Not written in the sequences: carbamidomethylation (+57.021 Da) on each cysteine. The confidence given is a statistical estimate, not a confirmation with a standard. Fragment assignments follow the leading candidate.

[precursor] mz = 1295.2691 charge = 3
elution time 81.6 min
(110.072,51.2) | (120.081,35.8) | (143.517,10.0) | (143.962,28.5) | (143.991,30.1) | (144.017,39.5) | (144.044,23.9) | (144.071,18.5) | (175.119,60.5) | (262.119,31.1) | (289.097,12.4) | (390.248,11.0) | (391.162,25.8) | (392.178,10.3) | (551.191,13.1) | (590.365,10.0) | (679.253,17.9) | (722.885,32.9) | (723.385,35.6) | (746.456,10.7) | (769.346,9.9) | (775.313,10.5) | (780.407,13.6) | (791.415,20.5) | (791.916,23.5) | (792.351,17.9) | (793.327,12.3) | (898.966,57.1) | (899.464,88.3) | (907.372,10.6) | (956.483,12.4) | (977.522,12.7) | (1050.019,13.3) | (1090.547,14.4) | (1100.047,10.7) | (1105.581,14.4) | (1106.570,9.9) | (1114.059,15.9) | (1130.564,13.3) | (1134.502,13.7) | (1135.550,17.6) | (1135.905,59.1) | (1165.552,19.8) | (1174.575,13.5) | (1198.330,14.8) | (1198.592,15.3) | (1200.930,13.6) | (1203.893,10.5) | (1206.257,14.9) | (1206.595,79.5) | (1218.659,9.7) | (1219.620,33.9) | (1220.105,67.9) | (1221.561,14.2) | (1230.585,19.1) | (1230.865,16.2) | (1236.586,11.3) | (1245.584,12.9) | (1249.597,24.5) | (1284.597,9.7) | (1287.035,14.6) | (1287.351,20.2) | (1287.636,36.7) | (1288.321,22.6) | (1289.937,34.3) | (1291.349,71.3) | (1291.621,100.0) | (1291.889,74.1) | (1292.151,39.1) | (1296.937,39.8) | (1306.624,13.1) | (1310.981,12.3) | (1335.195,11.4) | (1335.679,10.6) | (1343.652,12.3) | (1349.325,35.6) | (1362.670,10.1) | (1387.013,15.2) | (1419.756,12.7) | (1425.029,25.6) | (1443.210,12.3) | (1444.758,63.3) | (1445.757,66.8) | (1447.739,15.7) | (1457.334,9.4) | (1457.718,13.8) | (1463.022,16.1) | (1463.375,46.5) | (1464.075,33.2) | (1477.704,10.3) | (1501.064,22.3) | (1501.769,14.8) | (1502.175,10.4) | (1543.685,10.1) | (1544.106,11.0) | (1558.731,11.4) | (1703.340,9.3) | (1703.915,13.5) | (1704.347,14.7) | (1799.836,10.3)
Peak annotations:
mz,ion
175.12,y(1)
780.41,y(6)
1236.59,y(11)
1335.68,y(12)
898.97,y(16) 2+
956.48,y(17) 2+
1219.62,y(22) 2+
392.18,b(3)
769.35,b(6)
1543.69,b(13)
110.07,imm H
120.08,imm F
899.46,y(16) 2+ isotope
Shortlist:
#1 IYDYDVYNDLGDPDKGEN[Deamidated]HARPVLGGNDTFPYPR	0.35
#2 IYDYDVYNDLGDPDKGENHARPVLGGN[Deamidated]DTFPYPR	0.05

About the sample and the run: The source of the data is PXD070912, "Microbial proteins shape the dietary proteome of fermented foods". Recorded for this sample: material: tempeh; extract: SDS lysate, S-Trap tryptic peptides. The enzyme used for digestion was trypsin. Fragment spectra were generated by HCD and measured on Orbitrap Exploris 480.